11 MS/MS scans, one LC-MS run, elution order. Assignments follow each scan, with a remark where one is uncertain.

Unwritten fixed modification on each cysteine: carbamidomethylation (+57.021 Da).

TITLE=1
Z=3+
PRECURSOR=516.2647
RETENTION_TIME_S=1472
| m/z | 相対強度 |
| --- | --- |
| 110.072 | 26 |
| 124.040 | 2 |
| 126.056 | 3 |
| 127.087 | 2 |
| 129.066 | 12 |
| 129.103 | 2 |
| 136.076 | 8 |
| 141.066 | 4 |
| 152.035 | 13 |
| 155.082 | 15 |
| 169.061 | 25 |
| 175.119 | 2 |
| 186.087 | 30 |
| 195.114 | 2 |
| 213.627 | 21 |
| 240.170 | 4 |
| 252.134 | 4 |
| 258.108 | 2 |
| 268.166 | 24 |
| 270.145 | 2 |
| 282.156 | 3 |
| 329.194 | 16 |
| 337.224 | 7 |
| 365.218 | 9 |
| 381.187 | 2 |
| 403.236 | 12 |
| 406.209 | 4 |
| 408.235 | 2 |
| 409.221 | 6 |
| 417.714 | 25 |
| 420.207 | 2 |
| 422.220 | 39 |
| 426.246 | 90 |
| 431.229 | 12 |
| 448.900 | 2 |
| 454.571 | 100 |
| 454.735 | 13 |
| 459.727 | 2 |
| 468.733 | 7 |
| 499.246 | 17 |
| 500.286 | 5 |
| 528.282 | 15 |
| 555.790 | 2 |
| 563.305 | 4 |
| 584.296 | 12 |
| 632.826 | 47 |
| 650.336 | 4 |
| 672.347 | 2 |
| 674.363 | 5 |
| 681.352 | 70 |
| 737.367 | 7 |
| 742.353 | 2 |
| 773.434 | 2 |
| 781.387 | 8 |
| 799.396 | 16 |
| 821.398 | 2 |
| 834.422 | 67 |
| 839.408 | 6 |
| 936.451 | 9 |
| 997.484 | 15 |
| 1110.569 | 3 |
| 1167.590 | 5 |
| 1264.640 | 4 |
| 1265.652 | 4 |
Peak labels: 175.119 -> y1, 329.194 -> y3, 426.246 -> y4, 213.627 -> y4^2, 563.305 -> y5, 282.156 -> y5^2, 650.336 -> y6, 737.367 -> y7, 834.422 -> y8, 417.714 -> y8^2, 997.484 -> y9, 499.246 -> y9^2, 1110.569 -> y10, 555.790 -> y10^2, 1167.590 -> y11, 584.296 -> y11^2, 1264.640 -> y12, 632.826 -> y12^2, 422.220 -> y12^3, 681.352 -> y13^2, 454.571 -> y13^3, 186.087 -> b2, 408.235 -> y4-18, 409.221 -> y4-17, 672.347 -> y13-18^2, 169.061 -> b2-17, 127.087 -> internal PG-28, 155.082 -> internal PG, 195.114 -> internal PP, 252.134 -> internal PPG, 268.166 -> internal PGL, 365.218 -> internal PPGL, 431.229 -> internal PGLY, 528.282 -> internal PPGLY, 110.072 -> imm(H), 136.076 -> imm(Y), 1265.652 -> y12 iso1
Match: GQPPGLYPSSHPPGR, near certain
Formula: C69H103N21O20
Mass error: +2.2 ppm
Protein: Voltage-dependent L-type calcium channel subunit beta-1 (CACNB1, Q02641)

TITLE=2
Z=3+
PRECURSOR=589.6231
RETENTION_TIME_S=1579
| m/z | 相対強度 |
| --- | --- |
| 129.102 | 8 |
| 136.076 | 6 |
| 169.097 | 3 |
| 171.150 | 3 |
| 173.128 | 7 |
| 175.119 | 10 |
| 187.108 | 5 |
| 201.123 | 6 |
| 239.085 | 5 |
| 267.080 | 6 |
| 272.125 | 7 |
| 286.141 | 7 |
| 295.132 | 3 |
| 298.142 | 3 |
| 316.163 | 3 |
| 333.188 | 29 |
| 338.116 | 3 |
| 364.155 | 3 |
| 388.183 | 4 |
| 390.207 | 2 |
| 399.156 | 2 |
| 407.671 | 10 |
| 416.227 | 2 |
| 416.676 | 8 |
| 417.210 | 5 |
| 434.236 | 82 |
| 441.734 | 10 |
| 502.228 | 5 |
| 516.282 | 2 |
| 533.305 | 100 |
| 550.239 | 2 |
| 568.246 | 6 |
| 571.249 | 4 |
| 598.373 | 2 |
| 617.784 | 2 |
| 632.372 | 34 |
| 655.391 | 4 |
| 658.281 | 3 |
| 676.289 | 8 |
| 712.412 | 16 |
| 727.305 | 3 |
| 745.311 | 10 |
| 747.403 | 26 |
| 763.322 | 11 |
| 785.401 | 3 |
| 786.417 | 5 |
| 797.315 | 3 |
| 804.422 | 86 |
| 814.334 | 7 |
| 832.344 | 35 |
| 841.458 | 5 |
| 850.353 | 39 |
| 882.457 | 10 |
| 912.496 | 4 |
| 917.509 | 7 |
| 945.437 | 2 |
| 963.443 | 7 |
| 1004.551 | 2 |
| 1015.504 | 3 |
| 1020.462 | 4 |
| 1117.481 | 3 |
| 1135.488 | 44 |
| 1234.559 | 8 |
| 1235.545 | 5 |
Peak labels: 175.119 -> y1, 333.188 -> y3, 434.236 -> y4, 533.305 -> y5, 632.372 -> y6, 747.403 -> y7, 804.422 -> y8, 917.509 -> y9, 388.183 -> b4, 502.228 -> b5, 295.132 -> b6^2, 676.289 -> b7, 763.322 -> b8, 850.353 -> b9, 963.443 -> b10, 1020.462 -> b11, 1135.488 -> b12, 568.246 -> b12^2, 1234.559 -> b13, 617.784 -> b13^2, 316.163 -> y3-17, 416.227 -> y4-18, 417.210 -> y4-17, 516.282 -> y5-17, 786.417 -> y8-18, 571.249 -> b6-18, 658.281 -> b7-18, 745.311 -> b8-18, 832.344 -> b9-18, 416.676 -> b9-18^2, 945.437 -> b10-18, 1117.481 -> b12-18, 173.128 -> internal SL-28, 201.123 -> internal SL, 272.125 -> internal GDV, 286.141 -> internal LGD
Match: KSGDNSSSSLGDVVTGTR, near certain
Formula: C69H119N23O31
Mass error: +1.8 ppm
Protein: Voltage-dependent L-type calcium channel subunit beta-1 (CACNB1, Q02641)

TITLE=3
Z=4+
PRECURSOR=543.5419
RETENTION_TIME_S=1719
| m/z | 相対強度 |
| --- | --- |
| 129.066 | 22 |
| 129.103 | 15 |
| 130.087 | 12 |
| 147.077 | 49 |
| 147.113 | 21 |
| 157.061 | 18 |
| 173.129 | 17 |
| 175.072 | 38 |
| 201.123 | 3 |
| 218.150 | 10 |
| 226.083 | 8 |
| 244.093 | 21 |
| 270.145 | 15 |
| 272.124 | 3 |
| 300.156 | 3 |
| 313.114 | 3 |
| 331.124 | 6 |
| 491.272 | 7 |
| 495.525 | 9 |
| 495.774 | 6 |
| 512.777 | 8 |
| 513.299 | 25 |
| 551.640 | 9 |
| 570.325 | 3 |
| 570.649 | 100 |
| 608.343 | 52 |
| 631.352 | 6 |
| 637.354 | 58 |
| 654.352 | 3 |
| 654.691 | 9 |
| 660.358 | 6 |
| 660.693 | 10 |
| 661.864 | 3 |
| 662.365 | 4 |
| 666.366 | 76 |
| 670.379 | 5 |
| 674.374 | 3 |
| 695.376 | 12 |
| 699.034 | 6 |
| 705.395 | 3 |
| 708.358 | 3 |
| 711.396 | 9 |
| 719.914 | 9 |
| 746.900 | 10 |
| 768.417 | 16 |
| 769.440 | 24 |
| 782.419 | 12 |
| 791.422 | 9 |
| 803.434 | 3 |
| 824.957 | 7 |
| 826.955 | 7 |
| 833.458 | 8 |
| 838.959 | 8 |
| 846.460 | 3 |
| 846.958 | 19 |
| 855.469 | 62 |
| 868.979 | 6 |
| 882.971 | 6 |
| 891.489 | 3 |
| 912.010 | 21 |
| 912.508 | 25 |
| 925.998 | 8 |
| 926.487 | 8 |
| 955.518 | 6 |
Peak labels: 147.113 -> y1, 218.150 -> y2, 570.325 -> y6, 670.379 -> y13^2, 719.914 -> y14^2, 769.440 -> y15^2, 513.299 -> y15^3, 826.955 -> y16^2, 551.640 -> y16^3, 855.469 -> y17^2, 570.649 -> y17^3, 912.010 -> y18^2, 608.343 -> y18^3, 955.518 -> y19^2, 637.354 -> y19^3, 666.366 -> y20^3, 695.376 -> y21^3, 175.072 -> b2, 129.103 -> y1-18, 130.087 -> y1-17, 201.123 -> y2-17, 654.352 -> y7-17, 661.864 -> y13-17^2, 711.396 -> y14-17^2, 846.460 -> y17-18^2, 846.958 -> y17-17^2, 157.061 -> b2-18, 244.093 -> b3-18, 331.124 -> b4-18, 147.077 -> a2, 272.124 -> internal GDV, 662.365 -> y13-17^2 iso1, 912.508 -> y18^2 iso1
Match: SSSSLGDVVTGTRRPTPPASAK, near certain
Formula: C90H155N29O33
Mass error: +2.0 ppm
Protein: Voltage-dependent L-type calcium channel subunit beta-1 (CACNB1, Q02641)

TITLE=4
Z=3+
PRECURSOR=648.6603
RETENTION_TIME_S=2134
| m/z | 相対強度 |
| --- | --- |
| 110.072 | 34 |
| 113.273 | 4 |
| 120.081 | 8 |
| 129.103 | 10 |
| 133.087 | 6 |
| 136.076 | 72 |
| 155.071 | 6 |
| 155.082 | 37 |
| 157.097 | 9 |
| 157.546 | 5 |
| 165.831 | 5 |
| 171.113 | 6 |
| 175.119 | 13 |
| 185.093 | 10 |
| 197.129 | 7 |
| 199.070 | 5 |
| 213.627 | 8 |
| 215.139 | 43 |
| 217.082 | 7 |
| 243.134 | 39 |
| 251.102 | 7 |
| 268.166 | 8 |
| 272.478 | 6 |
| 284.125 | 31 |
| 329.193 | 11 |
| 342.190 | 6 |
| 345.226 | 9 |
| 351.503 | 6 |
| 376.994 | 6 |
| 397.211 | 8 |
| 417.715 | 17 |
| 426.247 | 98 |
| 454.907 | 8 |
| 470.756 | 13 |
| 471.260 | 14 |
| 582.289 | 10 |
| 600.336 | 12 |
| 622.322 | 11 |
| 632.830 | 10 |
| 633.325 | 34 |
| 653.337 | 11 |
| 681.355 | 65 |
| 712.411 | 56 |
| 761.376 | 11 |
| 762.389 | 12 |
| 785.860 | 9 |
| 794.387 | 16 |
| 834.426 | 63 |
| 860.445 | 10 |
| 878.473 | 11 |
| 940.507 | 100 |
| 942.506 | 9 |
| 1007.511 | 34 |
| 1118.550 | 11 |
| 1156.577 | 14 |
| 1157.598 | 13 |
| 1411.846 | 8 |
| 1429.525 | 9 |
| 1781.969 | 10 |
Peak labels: 175.119 -> y1, 329.193 -> y3, 426.247 -> y4, 213.627 -> y4^2, 834.426 -> y8, 417.715 -> y8^2, 632.830 -> y12^2, 681.355 -> y13^2, 155.082 -> b2, 284.125 -> b3, 397.211 -> b4, 582.289 -> b6, 157.097 -> internal PS-28, 171.113 -> internal LG, 185.093 -> internal PS, 215.139 -> internal EL-28, 243.134 -> internal EL, 268.166 -> internal PGL, 110.072 -> imm(H), 136.076 -> imm(Y)
Match: PGELGQPPGLYPSSHPPGR isolated at M+1, toss-up / PGELGQ[Deamidated]PPGLYPSSHPPGR, long shot
Protein: Voltage-dependent L-type calcium channel subunit beta-1 (CACNB1, Q02641)

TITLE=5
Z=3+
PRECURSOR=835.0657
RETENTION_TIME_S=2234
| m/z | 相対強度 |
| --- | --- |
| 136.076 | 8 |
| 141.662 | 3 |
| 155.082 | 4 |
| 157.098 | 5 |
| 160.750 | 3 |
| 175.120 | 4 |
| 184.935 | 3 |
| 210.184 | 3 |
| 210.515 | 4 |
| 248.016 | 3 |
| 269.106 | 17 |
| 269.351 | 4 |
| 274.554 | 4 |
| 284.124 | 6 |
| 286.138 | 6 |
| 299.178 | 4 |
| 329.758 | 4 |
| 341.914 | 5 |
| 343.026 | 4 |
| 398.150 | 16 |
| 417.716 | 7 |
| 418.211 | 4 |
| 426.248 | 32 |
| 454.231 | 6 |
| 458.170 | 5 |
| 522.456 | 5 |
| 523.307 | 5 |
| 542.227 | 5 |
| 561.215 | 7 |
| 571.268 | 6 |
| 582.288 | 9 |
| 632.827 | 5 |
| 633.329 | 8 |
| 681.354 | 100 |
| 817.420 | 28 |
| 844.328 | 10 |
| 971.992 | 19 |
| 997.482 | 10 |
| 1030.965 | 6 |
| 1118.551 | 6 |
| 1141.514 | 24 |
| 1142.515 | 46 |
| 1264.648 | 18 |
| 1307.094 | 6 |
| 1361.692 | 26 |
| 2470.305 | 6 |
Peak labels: 175.120 -> y1, 426.248 -> y4, 417.716 -> y8^2, 997.482 -> y9, 1264.648 -> y12, 632.827 -> y12^2, 1361.692 -> y13, 681.354 -> y13^2, 971.992 -> y19^2, 269.106 -> b2, 398.150 -> b3, 561.215 -> b4, 844.328 -> b7, 1030.965 -> b19-17^2, 155.082 -> internal PG, 284.124 -> internal PGE, 454.231 -> internal PGELG, 582.288 -> internal PGELGQ, 136.076 -> imm(Y)
Match: MHEYPGELGQPPGLYPSSHPPGR, very likely
Formula: C112H163N31O33S
Mass error: +0.1 ppm
Protein: Voltage-dependent L-type calcium channel subunit beta-1 (CACNB1, Q02641)

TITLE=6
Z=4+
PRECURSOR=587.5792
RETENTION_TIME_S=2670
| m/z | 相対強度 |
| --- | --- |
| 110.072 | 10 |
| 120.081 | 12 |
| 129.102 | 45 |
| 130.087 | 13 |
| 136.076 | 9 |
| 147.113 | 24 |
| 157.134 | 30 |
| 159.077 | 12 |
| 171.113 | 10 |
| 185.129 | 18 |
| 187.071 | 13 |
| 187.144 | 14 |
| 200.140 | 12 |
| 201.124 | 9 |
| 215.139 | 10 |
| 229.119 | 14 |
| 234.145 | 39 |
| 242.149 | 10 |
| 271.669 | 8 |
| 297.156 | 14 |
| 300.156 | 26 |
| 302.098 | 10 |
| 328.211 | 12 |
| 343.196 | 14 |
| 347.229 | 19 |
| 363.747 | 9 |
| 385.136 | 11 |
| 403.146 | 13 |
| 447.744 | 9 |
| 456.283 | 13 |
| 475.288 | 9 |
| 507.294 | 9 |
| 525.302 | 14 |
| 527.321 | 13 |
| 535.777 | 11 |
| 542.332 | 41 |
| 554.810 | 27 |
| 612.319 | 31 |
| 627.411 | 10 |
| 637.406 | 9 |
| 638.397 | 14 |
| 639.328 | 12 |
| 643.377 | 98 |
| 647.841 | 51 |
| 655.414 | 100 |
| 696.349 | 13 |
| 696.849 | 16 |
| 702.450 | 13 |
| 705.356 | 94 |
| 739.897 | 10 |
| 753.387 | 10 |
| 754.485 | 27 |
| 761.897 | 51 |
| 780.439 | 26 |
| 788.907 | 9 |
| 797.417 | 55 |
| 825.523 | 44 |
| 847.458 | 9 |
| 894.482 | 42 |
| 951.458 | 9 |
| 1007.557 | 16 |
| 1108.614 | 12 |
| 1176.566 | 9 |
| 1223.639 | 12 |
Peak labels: 147.113 -> y1, 234.145 -> y2, 347.229 -> y3, 475.288 -> y4, 643.377 -> y6, 780.439 -> y7, 894.482 -> y8, 447.744 -> y8^2, 1007.557 -> y9, 1108.614 -> y10, 554.810 -> y10^2, 1223.639 -> y11, 612.319 -> y11^2, 647.841 -> y12^2, 705.356 -> y13^2, 761.897 -> y14^2, 797.417 -> y15^2, 129.102 -> y1-18, 130.087 -> y1-17, 639.328 -> y12-17^2, 696.349 -> y13-18^2, 753.387 -> y14-17^2, 788.907 -> y15-17^2, 157.134 -> internal AL-28, 159.077 -> internal DA-28, 171.113 -> internal VA, 185.129 -> internal AL, 187.071 -> internal DA, 187.144 -> internal TL-28, 201.124 -> internal LS, 215.139 -> internal TL, 229.119 -> internal LD, 242.149 -> internal LQ, 297.156 -> internal PAQ, 300.156 -> internal ALD, 302.098 -> internal DAD, 343.196 -> internal TLQ, 403.146 -> internal DADT, 456.283 -> internal TLQL, 110.072 -> imm(H), 696.849 -> y13-18^2 iso1
Match: [Carbamyl]-RTLQLVALDADTINHPAQLSK, very likely
Formula: C101H171N31O33
Mass error: +9.4 ppm
Protein: Voltage-dependent L-type calcium channel subunit beta-1 (CACNB1, Q02641)

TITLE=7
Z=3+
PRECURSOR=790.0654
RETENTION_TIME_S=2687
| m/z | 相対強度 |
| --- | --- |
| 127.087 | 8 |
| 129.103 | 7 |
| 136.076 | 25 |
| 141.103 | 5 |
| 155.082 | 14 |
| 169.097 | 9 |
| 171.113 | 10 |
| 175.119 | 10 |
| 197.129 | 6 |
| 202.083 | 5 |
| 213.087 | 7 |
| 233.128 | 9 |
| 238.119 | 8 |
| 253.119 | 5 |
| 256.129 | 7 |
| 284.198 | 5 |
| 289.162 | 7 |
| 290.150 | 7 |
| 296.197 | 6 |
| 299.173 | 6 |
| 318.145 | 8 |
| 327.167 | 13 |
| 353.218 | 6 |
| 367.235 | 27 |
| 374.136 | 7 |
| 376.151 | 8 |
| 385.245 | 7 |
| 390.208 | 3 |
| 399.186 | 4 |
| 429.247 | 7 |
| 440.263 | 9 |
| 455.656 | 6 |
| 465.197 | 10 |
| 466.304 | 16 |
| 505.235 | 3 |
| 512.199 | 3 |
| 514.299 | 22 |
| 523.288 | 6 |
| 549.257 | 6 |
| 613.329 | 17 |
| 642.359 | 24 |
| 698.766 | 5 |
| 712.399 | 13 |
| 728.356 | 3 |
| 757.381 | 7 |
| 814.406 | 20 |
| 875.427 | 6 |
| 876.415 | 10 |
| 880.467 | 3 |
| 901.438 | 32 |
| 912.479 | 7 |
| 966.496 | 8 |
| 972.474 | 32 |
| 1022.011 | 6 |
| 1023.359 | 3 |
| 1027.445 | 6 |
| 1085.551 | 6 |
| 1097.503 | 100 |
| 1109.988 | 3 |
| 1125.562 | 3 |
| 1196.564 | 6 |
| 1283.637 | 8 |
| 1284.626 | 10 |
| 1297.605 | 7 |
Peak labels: 175.119 -> y1, 514.299 -> y4, 642.359 -> y5, 757.381 -> y6, 814.406 -> y7, 901.438 -> y8, 972.474 -> y9, 1085.551 -> y10, 256.129 -> b3, 327.167 -> b4, 523.288 -> b6, 966.496 -> b10, 1283.637 -> b13, 238.119 -> b3-18, 299.173 -> a4, 318.145 -> internal GPY, 399.186 -> internal PVSN[Deamidated], 136.076 -> imm(Y)
Match: ASPAPVSN[Deamidated]LQGPYLASGDQPLER, toss-up / ASPAPVSNLQ[Deamidated]GPYLASGDQPLER, toss-up
Protein: Voltage-dependent L-type calcium channel subunit beta-1 (CACNB1, Q02641)

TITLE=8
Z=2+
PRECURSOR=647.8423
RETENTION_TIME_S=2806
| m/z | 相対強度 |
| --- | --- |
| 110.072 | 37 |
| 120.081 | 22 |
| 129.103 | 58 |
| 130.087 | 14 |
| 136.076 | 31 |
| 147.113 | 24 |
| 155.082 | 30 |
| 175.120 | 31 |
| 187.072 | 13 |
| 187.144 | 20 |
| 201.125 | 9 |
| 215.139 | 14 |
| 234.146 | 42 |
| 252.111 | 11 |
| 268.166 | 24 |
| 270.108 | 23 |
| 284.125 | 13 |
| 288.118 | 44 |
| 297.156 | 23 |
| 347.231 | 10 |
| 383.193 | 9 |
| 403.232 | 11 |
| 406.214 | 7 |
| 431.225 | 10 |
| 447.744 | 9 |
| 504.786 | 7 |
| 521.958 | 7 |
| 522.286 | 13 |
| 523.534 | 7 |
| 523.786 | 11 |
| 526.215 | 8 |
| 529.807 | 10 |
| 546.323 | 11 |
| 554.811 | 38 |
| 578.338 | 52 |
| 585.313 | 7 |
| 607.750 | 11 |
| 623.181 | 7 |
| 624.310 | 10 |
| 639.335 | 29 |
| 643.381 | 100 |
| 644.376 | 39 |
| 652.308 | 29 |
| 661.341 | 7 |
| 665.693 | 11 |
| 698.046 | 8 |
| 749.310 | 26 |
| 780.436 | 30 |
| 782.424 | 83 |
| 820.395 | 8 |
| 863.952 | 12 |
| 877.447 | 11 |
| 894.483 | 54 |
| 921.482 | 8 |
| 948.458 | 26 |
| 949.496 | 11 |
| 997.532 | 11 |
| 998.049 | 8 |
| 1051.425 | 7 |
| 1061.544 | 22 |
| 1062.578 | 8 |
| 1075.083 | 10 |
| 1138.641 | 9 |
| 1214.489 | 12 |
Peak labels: 147.113 -> y1, 234.146 -> y2, 347.231 -> y3, 546.323 -> y5, 643.381 -> y6, 780.436 -> y7, 894.483 -> y8, 447.744 -> y8^2, 554.811 -> y10^2, 187.072 -> b2, 288.118 -> b3, 652.308 -> b6, 820.395 -> b8, 948.458 -> b9, 1061.544 -> b10, 129.103 -> y1-18, 130.087 -> y1-17, 877.447 -> y8-17, 270.108 -> b3-18, 383.193 -> b4-18, 624.310 -> a6, 639.335 -> p-17^2, 187.144 -> internal TI-28, 201.125 -> internal LS, 215.139 -> internal TI, 252.111 -> internal NH, 297.156 -> internal PAQ, 110.072 -> imm(H)
Match: ADTINHPAQLSK, near certain
Formula: C55H91N17O19
Mass error: +1.8 ppm

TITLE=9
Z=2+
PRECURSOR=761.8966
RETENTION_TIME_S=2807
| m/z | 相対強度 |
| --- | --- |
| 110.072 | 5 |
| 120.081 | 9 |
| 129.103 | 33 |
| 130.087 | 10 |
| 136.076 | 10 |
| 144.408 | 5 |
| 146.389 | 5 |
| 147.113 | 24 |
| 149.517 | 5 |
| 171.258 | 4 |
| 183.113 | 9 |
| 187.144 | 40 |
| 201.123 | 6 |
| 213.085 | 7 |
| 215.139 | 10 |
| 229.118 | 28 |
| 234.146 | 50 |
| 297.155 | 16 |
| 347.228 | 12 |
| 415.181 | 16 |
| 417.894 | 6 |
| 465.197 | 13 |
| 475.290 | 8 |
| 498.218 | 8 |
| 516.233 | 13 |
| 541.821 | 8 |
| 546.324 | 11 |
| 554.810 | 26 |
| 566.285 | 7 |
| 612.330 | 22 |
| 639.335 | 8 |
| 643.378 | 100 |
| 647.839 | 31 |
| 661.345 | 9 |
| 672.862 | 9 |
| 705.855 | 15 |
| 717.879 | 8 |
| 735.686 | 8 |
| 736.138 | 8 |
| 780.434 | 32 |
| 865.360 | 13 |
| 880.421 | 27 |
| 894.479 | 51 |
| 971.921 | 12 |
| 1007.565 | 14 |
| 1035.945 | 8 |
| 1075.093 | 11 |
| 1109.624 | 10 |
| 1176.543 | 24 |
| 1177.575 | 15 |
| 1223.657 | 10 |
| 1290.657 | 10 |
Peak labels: 147.113 -> y1, 234.146 -> y2, 347.228 -> y3, 475.290 -> y4, 546.324 -> y5, 643.378 -> y6, 780.434 -> y7, 894.479 -> y8, 1007.565 -> y9, 554.810 -> y10^2, 1223.657 -> y11, 612.330 -> y11^2, 647.839 -> y12^2, 229.118 -> b2, 415.181 -> b4, 516.233 -> b5, 880.421 -> b8, 1176.543 -> b11, 129.103 -> y1-18, 130.087 -> y1-17, 639.335 -> y12-17^2, 498.218 -> b5-18, 201.123 -> a2, 187.144 -> internal TI-28, 215.139 -> internal TI, 297.155 -> internal PAQ, 110.072 -> imm(H)
Match: LDADTINHPAQLSK, near certain
Formula: C65H107N19O23
Mass error: -0.0 ppm

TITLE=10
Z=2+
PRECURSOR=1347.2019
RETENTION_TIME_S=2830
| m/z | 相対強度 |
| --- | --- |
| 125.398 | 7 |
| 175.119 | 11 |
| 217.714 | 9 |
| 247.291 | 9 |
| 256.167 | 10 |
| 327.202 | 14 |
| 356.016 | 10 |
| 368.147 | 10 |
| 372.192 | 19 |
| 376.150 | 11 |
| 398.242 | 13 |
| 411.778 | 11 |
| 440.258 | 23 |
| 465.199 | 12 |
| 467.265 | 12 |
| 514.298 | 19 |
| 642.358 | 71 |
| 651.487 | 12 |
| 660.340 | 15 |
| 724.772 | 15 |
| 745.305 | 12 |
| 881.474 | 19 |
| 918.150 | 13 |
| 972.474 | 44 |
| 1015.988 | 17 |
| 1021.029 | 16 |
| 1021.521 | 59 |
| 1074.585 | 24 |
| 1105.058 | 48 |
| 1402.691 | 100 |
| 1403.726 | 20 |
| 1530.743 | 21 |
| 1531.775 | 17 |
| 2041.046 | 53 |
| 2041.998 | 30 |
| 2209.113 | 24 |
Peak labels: 175.119 -> y1, 514.298 -> y4, 642.358 -> y5, 972.474 -> y9, 1402.691 -> y13, 1530.743 -> y14, 2041.046 -> y19, 1021.029 -> y19^2, 2209.113 -> y21, 1105.058 -> y21^2, 256.167 -> b3, 327.202 -> b4, 398.242 -> b5, 467.265 -> b6-18
Match: AALAASPAPVSNLQGPYLASGDQPLER, very likely
Formula: C118H189N33O39
Mass error: +2.7 ppm
Protein: Voltage-dependent L-type calcium channel subunit beta-1 (CACNB1, Q02641)

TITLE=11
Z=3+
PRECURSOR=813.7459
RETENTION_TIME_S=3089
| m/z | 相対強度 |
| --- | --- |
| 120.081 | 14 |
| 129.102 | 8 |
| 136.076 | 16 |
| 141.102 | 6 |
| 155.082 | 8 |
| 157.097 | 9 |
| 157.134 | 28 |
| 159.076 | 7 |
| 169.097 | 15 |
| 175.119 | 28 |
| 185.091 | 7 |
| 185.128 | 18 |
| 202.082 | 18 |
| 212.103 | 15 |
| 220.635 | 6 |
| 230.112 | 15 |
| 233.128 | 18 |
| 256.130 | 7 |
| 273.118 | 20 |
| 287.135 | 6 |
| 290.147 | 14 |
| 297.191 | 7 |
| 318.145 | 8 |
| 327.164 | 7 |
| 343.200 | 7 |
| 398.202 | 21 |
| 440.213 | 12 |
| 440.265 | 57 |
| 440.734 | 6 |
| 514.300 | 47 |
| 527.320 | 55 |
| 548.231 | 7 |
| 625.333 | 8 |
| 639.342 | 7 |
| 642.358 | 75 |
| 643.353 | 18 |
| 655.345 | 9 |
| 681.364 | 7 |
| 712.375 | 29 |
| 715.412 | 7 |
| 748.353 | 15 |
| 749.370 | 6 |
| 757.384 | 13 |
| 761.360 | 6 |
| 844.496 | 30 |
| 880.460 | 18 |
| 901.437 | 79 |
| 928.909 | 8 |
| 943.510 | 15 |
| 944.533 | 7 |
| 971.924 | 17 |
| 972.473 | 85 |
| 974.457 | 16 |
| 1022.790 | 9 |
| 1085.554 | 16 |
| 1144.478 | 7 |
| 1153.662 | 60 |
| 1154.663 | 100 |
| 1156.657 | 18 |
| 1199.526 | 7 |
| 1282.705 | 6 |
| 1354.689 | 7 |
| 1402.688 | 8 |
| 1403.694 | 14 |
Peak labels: 175.119 -> y1, 514.300 -> y4, 642.358 -> y5, 757.384 -> y6, 901.437 -> y8, 972.473 -> y9, 1085.554 -> y10, 1402.688 -> y13, 230.112 -> b3, 327.164 -> b4, 398.202 -> b5, 681.364 -> b8, 1354.689 -> b14, 287.135 -> y2-17, 625.333 -> y5-17, 212.103 -> b3-18, 256.130 -> internal ASP, 318.145 -> internal GPY, 136.076 -> imm(Y), 1403.694 -> y13 iso1
Match: AASPAPVSN[Deamidated]LQGPYLASGDQPLER, toss-up / AASPAPVSNLQ[Deamidated]GPYLASGDQPLER, toss-up / AASPAPVSNLQGPYLASGDQPLER isolated at M+1, long shot
Protein: Voltage-dependent L-type calcium channel subunit beta-1 (CACNB1, Q02641)

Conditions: The analysed material came from Homo sapiens. The experiment used HCD for fragmentation.